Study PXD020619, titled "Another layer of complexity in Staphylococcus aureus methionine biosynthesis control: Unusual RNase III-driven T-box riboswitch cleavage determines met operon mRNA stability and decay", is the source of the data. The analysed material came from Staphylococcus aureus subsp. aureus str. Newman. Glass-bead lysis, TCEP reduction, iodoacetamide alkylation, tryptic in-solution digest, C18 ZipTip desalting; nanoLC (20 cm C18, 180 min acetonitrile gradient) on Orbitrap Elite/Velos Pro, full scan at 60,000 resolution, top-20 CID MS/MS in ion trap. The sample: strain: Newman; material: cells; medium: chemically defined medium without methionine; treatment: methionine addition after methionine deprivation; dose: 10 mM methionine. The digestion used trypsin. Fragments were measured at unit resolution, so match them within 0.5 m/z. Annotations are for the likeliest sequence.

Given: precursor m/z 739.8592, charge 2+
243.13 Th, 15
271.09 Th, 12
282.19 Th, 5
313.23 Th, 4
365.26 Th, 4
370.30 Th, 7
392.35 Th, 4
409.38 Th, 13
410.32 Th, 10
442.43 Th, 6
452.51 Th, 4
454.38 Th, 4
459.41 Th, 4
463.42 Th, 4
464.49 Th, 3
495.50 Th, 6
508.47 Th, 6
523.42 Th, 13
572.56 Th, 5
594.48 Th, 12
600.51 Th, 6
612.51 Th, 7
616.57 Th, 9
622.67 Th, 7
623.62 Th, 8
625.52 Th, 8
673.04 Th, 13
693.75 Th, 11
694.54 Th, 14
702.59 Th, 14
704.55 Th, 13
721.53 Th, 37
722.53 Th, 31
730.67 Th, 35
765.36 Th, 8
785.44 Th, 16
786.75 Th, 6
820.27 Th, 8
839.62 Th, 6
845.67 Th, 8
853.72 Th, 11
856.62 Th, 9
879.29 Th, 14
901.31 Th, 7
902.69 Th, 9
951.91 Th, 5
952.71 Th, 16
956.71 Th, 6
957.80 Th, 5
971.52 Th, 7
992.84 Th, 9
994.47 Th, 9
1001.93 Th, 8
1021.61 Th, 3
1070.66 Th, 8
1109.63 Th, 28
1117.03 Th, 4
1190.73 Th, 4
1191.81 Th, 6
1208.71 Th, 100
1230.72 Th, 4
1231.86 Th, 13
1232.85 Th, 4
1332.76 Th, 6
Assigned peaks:
409.38 → y3+
508.47 → y4+
623.62 → y5+
694.54 → y6+
765.36 → y7+
994.47 → y9+
1109.63 → y10+
1208.71 → y11+
271.09 → b2+
370.30 → b3+
600.51 → b5+
785.44 → b7+
856.62 → b8+
971.52 → b9+
1070.66 → b10+
1332.76 → b12+
392.35 → y3-NH3+
1190.73 → y11-H2O+
839.62 → b8-NH3+
243.13 → a2+
572.56 → a5+
730.67 → precursor-H2O++
Best hit: (+57.02)-NVVDDNAADVYVK, probability 70%
Observed mass: 1477.704 Da